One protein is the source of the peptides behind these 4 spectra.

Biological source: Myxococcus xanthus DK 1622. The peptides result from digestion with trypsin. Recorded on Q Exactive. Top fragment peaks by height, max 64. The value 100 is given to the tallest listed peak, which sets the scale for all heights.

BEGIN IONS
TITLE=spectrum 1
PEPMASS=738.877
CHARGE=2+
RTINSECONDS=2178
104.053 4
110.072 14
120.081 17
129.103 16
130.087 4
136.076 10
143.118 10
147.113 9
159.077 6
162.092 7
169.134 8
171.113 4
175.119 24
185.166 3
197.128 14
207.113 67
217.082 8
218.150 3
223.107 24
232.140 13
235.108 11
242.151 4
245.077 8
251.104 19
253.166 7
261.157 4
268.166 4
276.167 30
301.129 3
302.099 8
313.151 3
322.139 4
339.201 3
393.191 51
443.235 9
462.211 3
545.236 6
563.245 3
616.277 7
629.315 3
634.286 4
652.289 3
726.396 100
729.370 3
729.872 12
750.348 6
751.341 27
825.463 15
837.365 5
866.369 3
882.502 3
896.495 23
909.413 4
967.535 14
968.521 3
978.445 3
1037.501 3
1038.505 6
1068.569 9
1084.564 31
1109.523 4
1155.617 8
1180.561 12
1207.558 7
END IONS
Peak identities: y1 = 175.119, y4 = 443.235, y7 = 726.396, y8 = 825.463, y9 = 896.495, y10 = 967.535, y11 = 1068.569, y12 = 1155.617, b2 = 251.104, b3 = 322.139, b7 = 652.289, b6-H2O = 563.245, b7-H2O = 634.286, a2 = 223.107, parent-H2O++ = 729.872, int AAV = 242.151, int AVP = 268.166, int AAVP = 339.201, imm. Y = 136.076
Peptide candidates:
* SYASTAAVPSVGPNR - confident, 99%

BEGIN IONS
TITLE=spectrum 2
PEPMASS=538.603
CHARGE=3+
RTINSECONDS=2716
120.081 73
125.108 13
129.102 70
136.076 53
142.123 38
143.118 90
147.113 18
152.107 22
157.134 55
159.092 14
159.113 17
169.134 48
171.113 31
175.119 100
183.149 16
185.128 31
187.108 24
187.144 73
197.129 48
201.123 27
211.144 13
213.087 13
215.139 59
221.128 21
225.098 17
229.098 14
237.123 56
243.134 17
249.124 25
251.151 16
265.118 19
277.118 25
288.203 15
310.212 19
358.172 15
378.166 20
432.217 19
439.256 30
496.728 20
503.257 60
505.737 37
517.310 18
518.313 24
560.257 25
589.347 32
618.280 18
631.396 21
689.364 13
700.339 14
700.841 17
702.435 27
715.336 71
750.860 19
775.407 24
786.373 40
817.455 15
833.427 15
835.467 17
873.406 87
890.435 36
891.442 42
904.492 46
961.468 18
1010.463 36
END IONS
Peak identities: y1 = 175.119, y4 = 432.217, y5 = 503.257, y6 = 618.280, y7 = 715.336, y7++ = 358.172, y8 = 786.373, y9 = 873.406, y10 = 1010.463, y10++ = 505.737, y13++ = 700.339, y14++ = 750.860, b2 = 215.139, y10-H2O++ = 496.728, b2-H2O = 197.129, a2 = 187.144, int TFE = 378.166, imm. F = 120.081, y13++ isotope = 700.841
Peptide candidates:
* LTFEIHSAPDAAGER - confident, 99%

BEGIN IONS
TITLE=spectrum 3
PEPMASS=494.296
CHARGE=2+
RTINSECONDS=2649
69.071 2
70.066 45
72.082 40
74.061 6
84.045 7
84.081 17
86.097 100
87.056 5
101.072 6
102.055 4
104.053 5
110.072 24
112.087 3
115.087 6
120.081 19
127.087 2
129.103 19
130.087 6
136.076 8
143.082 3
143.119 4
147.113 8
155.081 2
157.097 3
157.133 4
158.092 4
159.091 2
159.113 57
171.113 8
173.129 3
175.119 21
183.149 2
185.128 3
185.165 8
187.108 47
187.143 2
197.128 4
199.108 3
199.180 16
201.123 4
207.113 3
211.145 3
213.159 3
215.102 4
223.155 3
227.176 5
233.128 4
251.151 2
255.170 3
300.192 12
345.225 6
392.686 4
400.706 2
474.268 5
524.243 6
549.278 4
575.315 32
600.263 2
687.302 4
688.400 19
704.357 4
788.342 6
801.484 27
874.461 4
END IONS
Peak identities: y1 = 175.119, y3 = 345.225, y4 = 474.268, y5 = 575.315, y6 = 688.400, y7 = 801.484, b2 = 187.108, b3 = 300.192, y1-NH3 = 158.092, a2 = 159.113, int VA-CO = 143.119, int VA = 171.113, int VL-CO = 185.165, int LI-CO = 199.180, int VL = 213.159, int LI = 227.176, imm. V = 72.082, imm. T = 74.061, imm. E-H2O = 84.045, imm. L/I = 86.097, imm. E = 102.055, imm. R-NH3 = 112.087
Peptide candidates:
* SVLITEVAR - confident, 99%

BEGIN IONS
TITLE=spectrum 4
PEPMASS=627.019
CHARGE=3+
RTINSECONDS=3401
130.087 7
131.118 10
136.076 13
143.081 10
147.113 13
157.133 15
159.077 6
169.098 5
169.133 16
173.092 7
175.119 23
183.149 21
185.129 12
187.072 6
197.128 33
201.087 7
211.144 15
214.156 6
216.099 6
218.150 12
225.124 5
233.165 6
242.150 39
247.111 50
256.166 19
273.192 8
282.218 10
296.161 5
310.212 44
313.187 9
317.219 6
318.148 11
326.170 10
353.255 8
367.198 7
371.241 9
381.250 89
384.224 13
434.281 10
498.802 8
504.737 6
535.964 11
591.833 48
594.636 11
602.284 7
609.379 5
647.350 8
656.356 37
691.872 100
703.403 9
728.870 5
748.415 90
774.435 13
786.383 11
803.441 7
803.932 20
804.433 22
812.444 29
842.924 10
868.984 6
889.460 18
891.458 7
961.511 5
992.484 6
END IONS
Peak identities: y1 = 175.119, y3 = 371.241, y8++ = 434.281, y9++ = 498.802, y11++ = 591.833, y12++ = 656.356, y13++ = 691.872, y14++ = 748.415, y15++ = 812.444, y16++ = 868.984, b2 = 143.081, b3 = 256.166, b4 = 384.224, b16++ = 803.441, y5-NH3 = 609.379, y12-H2O++ = 647.350, y15-NH3++ = 803.932, b4-NH3 = 367.198, int AL-CO = 157.133, int EG-CO = 159.077, int AE-CO = 173.092, int AL = 185.129, int EG = 187.072, int AE = 201.087, int LQ-CO = 214.156, int LQ = 242.150, int ALQ = 313.187, y15-NH3++ isotope = 804.433
Peptide candidates:
* AALQLAEGEEAAVVRPVR - confident, 99%
Likely also present: VPLDFEYKDAGTEVVAK (3+, m/z 627.66): y1 = 147.113, b2 = 197.128, y2 = 218.150, b3 = 310.212, y3 = 317.219, y7 = 703.403, y8 = 774.435, y9 = 889.460

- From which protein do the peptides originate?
  Mixed type I polyketide synthase-peptide synthetase (MXAN_3933, Q1D5G0).